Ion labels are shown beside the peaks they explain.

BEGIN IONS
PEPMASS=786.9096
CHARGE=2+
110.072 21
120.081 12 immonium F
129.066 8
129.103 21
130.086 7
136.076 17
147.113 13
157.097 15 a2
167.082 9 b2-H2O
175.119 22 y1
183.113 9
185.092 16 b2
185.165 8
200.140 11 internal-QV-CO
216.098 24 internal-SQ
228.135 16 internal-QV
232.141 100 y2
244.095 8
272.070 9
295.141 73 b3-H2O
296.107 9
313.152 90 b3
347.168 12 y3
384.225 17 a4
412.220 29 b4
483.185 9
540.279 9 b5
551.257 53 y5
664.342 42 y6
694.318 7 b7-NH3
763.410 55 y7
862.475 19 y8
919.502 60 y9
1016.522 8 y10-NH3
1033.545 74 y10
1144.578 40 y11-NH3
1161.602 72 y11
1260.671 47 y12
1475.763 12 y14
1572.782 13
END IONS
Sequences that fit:
* PSQVQNGVVIGFDGR (prob. 0.99)
Mods: none
Elemental formula: C68H109N21O22
Matched intensity: 86%
Neutral mass: 1571.805 Da
Termini: one end was not made by the enzyme

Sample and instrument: Species listed for the study: Spodoptera frugiperda and Trichoplusia ni. The sample: strain: Sf21; material: cells; extract: tryptic peptides, high pH reversed-phase prefractionated; method: MaxQuant Andromeda peak list, HCD FTMS. Enzymatic digestion was performed using trypsin. Processing: isotope clusters collapsed and converted to charge 1; other peaks left as measured.